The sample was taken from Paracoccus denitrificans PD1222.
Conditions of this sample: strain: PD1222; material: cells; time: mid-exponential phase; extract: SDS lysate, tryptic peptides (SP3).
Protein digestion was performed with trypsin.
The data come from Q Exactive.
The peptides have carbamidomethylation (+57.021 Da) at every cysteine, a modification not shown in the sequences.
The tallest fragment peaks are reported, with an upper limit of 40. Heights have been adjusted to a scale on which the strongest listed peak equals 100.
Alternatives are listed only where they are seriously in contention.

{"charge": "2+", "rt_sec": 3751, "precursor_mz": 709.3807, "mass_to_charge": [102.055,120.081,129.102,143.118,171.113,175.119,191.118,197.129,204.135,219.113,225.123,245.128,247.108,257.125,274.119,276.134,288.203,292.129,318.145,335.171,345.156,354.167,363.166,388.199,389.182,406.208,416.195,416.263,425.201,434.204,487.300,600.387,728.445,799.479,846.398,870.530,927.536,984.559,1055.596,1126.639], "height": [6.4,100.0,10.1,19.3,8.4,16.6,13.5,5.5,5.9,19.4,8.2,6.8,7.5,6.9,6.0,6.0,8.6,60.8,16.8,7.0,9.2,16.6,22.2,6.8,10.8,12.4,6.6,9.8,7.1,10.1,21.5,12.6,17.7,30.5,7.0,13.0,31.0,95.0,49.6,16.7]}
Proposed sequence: SGFAAGGAAQIAQLR - firm
Chemical formula: C61H100N20O19 | Calculated monoisotopic mass: 1416.7474 Da | Error: -0.4 ppm | Matched intensity: 79% | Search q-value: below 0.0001 | Order not shown by the fragments: S1-F3, G7-A8
Peak assignments: 120.08 = imm F | 175.12 = y1 | 191.12 = internal FA-CO | 219.11 = internal FA | 257.13 = internal AAGG | 274.12 = b3-H2O | 276.13 = internal GFA | 288.20 = y2 | 292.13 = b3 | 335.17 = a4 | 345.16 = b4-H2O | 363.17 = b4 | 406.21 = a5 | 416.20 = b5-H2O | 416.26 = y3 | 434.20 = b5 | 487.30 = y4 | 600.39 = y5 | 728.45 = y6 | 799.48 = y7 | 927.54 = y9 | 984.56 = y10 | 1055.60 = y11 | 1126.64 = y12